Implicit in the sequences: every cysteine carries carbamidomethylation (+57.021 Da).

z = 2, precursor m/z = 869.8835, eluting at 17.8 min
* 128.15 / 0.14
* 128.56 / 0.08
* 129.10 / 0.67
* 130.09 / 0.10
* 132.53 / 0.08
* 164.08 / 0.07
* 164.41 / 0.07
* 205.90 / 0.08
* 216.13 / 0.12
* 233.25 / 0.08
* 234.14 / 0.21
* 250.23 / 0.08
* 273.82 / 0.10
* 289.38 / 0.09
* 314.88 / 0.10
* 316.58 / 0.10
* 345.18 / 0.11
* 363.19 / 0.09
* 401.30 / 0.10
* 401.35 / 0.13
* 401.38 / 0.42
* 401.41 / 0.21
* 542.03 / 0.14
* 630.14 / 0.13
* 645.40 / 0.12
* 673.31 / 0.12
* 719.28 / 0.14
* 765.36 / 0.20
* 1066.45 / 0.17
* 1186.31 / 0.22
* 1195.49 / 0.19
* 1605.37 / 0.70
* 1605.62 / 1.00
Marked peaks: 234.14 (y2 +SK) | 363.19 (y3 +E) | 765.36 (y7) | 1066.45 (y10 +GED) | 1195.49 (y11 +E) | 673.31 (b6) | 129.10 (y1-H2O) | 130.09 (y1-NH3) | 216.13 (y2-H2O) | 345.18 (y3-H2O)
Possible sequences:
- KNDSVEGEDATTEESK: 90%
Modifications: none; Formula: C68H111N19O34; Precursor mass error: -0.9 ppm; Intensity explained: 31%; Bonds covered: 5 of 15; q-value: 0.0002; Organism: Schistosoma mansoni; Measured neutral mass: 1737.752 Da; Order taken from the database: K1-V5, G7-D9, A10-E13, S15-K16

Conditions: This sample is of Schistosoma mansoni origin. The study maps the proteins of the esophagus and gut of adult Schistosoma mansoni to find vaccine candidates targeted by protective immunity. Dissected esophageal fragments and male heads were compared by shotgun proteomics with the posterior third of the male body, used as a reference proteome for relative quantification. Sample details: material: esophageal fragment; time: adult, 45 days after mouse infection. Digestion protease: trypsin.